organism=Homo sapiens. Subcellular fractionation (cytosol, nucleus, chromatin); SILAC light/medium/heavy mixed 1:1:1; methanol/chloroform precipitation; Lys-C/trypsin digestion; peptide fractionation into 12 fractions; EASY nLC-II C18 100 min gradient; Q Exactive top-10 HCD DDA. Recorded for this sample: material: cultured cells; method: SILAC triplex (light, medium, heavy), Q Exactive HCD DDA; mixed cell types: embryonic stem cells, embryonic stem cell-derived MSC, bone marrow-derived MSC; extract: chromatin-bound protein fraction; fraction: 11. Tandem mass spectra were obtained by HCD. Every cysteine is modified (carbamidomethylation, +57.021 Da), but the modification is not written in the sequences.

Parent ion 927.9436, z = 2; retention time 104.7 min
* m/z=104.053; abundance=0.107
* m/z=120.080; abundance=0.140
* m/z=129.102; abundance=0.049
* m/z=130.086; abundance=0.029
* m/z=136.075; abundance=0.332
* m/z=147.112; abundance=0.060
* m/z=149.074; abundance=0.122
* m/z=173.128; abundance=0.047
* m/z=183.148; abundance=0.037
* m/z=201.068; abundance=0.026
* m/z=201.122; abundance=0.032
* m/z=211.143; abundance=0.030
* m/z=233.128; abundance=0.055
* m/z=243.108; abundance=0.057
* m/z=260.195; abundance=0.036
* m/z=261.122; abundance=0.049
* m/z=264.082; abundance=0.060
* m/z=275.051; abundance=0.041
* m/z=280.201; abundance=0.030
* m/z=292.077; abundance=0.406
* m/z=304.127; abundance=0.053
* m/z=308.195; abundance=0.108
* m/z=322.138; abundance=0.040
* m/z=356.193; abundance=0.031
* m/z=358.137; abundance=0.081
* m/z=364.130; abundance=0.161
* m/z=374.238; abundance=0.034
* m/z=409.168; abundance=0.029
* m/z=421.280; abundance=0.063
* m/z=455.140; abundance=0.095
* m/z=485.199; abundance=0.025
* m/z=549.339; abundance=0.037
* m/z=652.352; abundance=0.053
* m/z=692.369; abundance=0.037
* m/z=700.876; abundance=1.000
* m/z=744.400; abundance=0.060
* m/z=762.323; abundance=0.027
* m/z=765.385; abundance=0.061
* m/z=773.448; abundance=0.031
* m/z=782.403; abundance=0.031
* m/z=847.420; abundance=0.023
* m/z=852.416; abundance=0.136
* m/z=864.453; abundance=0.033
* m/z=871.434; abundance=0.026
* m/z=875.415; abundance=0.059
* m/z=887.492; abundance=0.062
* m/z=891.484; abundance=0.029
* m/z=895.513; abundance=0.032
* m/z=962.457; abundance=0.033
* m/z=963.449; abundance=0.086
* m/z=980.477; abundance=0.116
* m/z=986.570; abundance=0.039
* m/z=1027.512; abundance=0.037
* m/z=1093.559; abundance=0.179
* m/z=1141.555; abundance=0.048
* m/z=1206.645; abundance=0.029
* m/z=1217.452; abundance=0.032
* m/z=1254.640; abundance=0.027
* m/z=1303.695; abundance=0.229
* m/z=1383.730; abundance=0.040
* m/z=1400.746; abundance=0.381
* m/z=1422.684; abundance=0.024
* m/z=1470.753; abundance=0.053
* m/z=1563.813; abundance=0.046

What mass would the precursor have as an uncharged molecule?
Neutral mass: 1853.873 Da; formula: (m/z − 1.00728) × 2.

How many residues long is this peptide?
It contains 16 residues.

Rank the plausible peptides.
MCYPPIIQSGGNYNLK
Confidence: almost certain

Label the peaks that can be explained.
104.053 → M immonium
129.102 → y1-H2O
130.086 → y1-NH3
136.075 → Y immonium
147.112 → y1
183.148 → internal PI-CO
211.143 → internal PI
233.128 → internal YP-CO
260.195 → y2
261.122 → internal YP
264.082 → a2
292.077 → b2
308.195 → internal PPI
374.238 → y3
421.280 → internal PPII
455.140 → b3
549.339 → internal PPIIQ
652.352 → y12++
692.369 → y13-NH3++
700.876 → y13++
762.323 → b6
765.385 → y7
782.403 → y14++
847.420 → a7
852.416 → y8
875.415 → b7
962.457 → y9-H2O
963.449 → y9-NH3
980.477 → y9
1093.559 → y10
1206.645 → y11
1303.695 → y12
1383.730 → y13-NH3
1400.746 → y13
1563.813 → y14

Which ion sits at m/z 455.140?
mz=455.140; ion=b3; description=the first 3 residues (MCY), charge 1+

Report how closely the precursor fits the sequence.
The error is -4.2 ppm relative to the theoretical m/z of 927.9475.

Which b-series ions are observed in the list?
b2, b3, b6 and b7.

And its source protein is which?
FACT complex subunit SPT16 (SUPT16H, Q9Y5B9), residues 241 to 256.